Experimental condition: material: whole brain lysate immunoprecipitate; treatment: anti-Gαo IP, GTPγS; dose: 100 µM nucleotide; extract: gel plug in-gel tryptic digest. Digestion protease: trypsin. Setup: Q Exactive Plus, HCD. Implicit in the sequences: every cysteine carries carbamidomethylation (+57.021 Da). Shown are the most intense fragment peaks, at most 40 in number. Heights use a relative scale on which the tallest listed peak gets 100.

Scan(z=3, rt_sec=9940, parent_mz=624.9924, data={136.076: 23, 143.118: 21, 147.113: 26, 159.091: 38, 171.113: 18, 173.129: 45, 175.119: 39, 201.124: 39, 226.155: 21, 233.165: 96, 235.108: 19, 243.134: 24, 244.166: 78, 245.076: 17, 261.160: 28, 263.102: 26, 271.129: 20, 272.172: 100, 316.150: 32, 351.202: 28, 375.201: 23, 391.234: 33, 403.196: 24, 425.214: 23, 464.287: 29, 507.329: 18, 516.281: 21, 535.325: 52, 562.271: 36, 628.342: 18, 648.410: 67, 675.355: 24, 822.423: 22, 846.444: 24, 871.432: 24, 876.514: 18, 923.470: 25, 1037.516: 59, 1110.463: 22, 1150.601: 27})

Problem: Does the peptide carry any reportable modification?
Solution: No, nothing to report.

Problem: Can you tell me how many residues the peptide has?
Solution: The peptide is 15 residues long.

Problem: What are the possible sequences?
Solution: {"FLSIDFLNTFLHSYR": "99%"}

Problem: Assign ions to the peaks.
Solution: 175.12 is y1 | 425.21 is y3 | 562.27 is y4 | 675.36 is y5 | 822.42 is y6 | 923.47 is y7 | 1037.52 is y8 | 1150.60 is y9 | 261.16 is b2 | 233.17 is a2 | 316.15 is int(SID) | 375.20 is int(FLN) | 136.08 is imm Y

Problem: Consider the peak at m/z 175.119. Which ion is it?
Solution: The peak at m/z 175.119 is assigned to y1, which represents the last residue (R), charge 1+.

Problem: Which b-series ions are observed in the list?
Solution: b2.